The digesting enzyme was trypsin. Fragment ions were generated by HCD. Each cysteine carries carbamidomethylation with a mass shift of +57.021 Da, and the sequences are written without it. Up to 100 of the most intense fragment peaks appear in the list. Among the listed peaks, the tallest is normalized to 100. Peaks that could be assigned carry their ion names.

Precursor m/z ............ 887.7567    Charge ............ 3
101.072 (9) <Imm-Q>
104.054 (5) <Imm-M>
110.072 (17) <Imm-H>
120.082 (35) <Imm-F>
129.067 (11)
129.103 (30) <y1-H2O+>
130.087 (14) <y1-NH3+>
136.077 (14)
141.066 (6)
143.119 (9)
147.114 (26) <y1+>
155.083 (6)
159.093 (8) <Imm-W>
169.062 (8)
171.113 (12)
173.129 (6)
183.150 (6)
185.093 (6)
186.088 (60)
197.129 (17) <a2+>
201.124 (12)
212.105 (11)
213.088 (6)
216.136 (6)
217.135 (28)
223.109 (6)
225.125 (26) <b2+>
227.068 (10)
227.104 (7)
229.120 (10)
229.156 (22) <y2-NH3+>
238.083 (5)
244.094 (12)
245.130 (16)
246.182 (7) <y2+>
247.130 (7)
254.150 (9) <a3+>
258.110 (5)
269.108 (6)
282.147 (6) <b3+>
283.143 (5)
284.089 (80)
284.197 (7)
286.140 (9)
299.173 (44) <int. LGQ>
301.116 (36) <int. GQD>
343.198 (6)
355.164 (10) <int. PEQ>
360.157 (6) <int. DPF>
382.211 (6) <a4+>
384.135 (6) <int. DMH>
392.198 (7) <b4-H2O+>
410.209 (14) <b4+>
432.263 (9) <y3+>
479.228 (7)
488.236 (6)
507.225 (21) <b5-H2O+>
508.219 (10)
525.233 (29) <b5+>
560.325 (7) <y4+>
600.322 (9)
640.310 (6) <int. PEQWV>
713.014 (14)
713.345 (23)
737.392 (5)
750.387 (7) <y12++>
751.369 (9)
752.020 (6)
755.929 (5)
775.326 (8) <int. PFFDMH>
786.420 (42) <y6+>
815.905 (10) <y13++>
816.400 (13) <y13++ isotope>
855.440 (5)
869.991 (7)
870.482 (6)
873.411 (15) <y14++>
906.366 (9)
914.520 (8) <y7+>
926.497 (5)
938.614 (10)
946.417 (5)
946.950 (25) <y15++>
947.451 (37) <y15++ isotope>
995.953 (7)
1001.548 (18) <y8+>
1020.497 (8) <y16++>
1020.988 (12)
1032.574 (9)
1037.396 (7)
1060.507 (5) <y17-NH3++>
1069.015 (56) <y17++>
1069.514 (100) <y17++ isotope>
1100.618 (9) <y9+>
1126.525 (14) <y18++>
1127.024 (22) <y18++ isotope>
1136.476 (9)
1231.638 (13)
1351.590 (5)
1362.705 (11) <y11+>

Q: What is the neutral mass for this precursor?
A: Evaluating 3 × (m/z − 1.00728) gives 2660.248 Da.

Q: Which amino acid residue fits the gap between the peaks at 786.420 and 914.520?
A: Peak-to-peak difference 128.100; matches lysine (K), residue mass 128.095.

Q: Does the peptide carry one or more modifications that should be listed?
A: Yes. On the peptide: cyclisation to pyroglutamate on the N-terminus.

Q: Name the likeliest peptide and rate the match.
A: [Gln->pyro-Glu]-QLGQDPFFDMHMMVSKPEQWVK
Conf.: confident, 99%

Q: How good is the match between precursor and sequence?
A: Theoretical m/z = 887.7481, thus error = +9.6 ppm.